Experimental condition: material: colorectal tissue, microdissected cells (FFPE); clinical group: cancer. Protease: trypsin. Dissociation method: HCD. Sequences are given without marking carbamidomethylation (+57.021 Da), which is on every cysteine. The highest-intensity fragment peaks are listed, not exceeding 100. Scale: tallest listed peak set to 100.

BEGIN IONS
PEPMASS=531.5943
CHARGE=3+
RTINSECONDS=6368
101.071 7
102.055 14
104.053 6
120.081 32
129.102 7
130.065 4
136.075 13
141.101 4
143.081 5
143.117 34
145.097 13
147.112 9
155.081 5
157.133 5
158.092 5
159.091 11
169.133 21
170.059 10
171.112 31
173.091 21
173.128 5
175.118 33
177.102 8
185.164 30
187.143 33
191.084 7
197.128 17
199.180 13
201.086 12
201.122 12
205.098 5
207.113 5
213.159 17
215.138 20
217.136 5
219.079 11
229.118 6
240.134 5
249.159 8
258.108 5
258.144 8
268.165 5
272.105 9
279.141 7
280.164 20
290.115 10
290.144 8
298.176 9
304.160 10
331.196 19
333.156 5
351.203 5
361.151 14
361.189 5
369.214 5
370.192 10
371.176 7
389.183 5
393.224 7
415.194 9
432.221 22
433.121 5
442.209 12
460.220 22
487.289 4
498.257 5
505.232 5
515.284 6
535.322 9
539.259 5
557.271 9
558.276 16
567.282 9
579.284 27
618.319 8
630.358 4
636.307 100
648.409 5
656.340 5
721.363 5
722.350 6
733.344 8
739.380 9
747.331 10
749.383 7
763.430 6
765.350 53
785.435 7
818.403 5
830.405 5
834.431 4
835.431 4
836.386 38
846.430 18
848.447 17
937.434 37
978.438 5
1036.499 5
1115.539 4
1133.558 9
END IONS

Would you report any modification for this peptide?
Negative.

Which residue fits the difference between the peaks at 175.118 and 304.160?
The separation is 129.042, consistent with glutamate (E) at residue mass 129.043.

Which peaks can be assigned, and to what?
y1 +R (175.118), y2 +E (304.160), y3 +Q (432.221), y4 +F (579.284), y4^2+ (290.144), y5 +G (636.307), y6 +E (765.350), y7 +A (836.386), y8 +T (937.434), y9 +V (1036.499), y10 +P (1133.558), y10^2+ (567.282), b2 +VA (171.112), b3 +S (258.144), b4 +M (389.183), b5 +A (460.220), b6 +P (557.271), b7 +V (656.340), y1-NH3 (158.092), y3-NH3 (415.194), y10-H2O (1115.539), y10-H2O^2+ (558.276), b3-H2O (240.134), b4-H2O (371.176), b5-H2O (442.209), b6-H2O (539.259), b8-H2O (739.380), a2 (143.117), a4 (361.189), internal TA-CO (145.097), internal TA-H2O (155.081), internal PV-CO (169.133), internal TA (173.091), internal VT-CO (173.128), internal GF-CO (177.102), internal SM-CO (191.084), internal PV (197.128), internal AE (201.086), internal VT (201.122), internal GF (205.098), internal SM (219.079), internal QE (258.108), internal APV (268.165), internal ASM-H2O (272.105), internal PVT-H2O (280.164), internal ASM (290.115), internal PVT (298.176), internal GFQ (333.156), internal ASMA (361.151), internal APVT (369.214), internal PVTAE (498.257), imm(Q) (101.071), imm(E) (102.055), imm(M) (104.053), imm(F) (120.081)

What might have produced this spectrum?
VASMAPVTAEGFQER [0.99]